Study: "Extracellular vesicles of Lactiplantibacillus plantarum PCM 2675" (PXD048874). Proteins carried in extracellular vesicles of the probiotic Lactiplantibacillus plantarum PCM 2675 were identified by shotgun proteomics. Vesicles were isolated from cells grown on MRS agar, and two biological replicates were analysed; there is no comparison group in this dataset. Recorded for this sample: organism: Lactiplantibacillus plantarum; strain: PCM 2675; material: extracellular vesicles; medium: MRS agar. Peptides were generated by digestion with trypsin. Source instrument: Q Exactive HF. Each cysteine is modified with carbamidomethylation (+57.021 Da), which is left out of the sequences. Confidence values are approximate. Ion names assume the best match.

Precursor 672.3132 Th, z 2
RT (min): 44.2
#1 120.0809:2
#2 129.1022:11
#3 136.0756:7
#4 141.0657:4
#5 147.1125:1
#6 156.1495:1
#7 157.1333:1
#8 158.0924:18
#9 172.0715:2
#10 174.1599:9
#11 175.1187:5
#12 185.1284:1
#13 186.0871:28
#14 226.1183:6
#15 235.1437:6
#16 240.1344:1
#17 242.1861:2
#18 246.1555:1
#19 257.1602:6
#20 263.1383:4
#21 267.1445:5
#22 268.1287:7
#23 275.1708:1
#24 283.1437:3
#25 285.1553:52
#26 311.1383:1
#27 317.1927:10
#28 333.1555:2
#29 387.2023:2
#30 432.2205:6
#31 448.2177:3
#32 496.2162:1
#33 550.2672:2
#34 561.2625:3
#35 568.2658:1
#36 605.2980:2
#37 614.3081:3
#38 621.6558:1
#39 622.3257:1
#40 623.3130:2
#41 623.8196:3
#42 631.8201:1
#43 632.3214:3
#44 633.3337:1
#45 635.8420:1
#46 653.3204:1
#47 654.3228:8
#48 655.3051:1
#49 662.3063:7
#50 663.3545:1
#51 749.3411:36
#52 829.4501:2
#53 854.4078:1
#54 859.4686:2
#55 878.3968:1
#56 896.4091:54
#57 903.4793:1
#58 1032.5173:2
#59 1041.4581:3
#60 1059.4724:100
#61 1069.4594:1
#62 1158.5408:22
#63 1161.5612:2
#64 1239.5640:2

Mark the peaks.
- y1 +R, 175.1187
- y2 +A, 246.1555
- y3 +A, 317.1927
- y4 +D, 432.2205
- y5 +E, 561.2625
- y6 +T, 662.3063
- y7 +S, 749.3411
- y8 +F, 896.4091
- y9 +Y, 1059.4724
- y10 +V, 1158.5408
- b2 +NA, 186.0871
- b3 +V, 285.1553
- b4 +Y, 448.2177
- y8-H2O, 878.3968
- y9-H2O, 1041.4581
- b3-H2O, 267.1445
- b3-NH3, 268.1287
- a2, 158.0924
- a3, 257.1602
- internal VY-CO, 235.1437
- internal VY, 263.1383
- internal YF-CO, 283.1437
- internal YF, 311.1383
- imm(F), 120.0809
- imm(Y), 136.0756

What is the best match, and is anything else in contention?
NAVYFSTEDAAR [0.99]